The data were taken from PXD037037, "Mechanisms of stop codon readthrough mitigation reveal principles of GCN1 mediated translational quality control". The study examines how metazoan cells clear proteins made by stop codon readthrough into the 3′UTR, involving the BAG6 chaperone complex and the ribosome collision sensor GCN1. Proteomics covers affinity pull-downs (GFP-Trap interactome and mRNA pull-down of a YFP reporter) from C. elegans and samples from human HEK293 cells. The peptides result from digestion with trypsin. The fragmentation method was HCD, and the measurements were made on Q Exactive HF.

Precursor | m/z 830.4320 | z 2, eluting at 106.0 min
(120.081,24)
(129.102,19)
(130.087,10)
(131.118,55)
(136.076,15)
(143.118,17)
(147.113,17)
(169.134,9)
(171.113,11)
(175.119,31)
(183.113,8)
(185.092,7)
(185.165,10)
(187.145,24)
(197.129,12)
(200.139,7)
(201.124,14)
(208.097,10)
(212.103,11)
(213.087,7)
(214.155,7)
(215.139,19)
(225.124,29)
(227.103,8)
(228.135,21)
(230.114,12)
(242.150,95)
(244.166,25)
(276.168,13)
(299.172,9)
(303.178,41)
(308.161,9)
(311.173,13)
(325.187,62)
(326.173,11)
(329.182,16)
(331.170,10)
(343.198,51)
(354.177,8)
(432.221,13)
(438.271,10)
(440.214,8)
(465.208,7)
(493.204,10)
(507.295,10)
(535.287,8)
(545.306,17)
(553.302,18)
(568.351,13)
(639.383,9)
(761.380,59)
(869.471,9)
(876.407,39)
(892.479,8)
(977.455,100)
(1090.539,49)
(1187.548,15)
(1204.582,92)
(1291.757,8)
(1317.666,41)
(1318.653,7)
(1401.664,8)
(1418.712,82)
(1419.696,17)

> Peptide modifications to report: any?
Negative.

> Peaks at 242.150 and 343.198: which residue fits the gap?
A gap of 101.048 fits threonine (T), residue mass 101.048.

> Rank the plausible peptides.
  LQTLNLTDSELEQR [99%]

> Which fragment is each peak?
175.12  y1
187.15  int(TL-CO)
197.13  int(TL-H2O)
200.14  int(LN-CO)
212.10  int(QT-H2O)
214.16  a2
215.14  int(TL)
225.12  b2-NH3
228.14  int(LN)
230.11  int(QT)
242.15  b2
303.18  y2
311.17  int(TLN-H2O)
325.19  b3-H2O
326.17  b3-NH3
329.18  int(TLN)
343.20  b3
432.22  y3
438.27  b4-H2O
545.31  y4
553.30  b5-NH3
761.38  y6
876.41  y7
977.46  y8
1090.54  y9
1187.55  y10-NH3
1204.58  y10
1317.67  y11
1418.71  y12